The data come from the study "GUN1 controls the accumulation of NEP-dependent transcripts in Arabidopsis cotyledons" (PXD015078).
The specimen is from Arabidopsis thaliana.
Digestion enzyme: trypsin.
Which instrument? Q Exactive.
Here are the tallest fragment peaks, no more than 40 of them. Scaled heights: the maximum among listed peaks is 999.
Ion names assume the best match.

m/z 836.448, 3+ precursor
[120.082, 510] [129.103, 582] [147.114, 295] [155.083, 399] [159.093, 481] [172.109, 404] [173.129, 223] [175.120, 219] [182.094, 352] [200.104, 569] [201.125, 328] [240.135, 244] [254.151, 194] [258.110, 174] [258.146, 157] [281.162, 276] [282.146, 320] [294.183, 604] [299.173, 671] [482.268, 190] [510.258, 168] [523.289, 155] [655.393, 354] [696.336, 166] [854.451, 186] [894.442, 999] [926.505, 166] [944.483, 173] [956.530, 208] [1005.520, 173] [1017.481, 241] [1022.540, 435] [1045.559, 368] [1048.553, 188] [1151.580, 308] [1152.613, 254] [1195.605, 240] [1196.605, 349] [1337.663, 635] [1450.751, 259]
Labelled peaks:
ion	m/z
imm. F	120.082
y1-H2O	129.103
y1	147.114
imm. W	159.093
a2	172.109
internal LS-CO	173.129
b2-H2O	182.094
b2	200.104
internal LS	201.125
internal EK-H2O	240.135
internal EK	258.146
b3-H2O	281.162
b3-NH3	282.146
y2	294.183
b3	299.173
b5-NH3	482.268
y4	510.258
y5	696.336
y14 2+	854.451
y7	894.442
b10-H2O	926.505
y8-NH3	1005.520
y8	1022.540
y18 2+	1048.553
y9	1151.580
y10	1337.663
y11	1450.751
Sequences that fit:
* QAVLSSTLGSLIWEKPTWTDFK	99%
Chemical formula: C117H179N27O34
Bond coverage: 13 of 21
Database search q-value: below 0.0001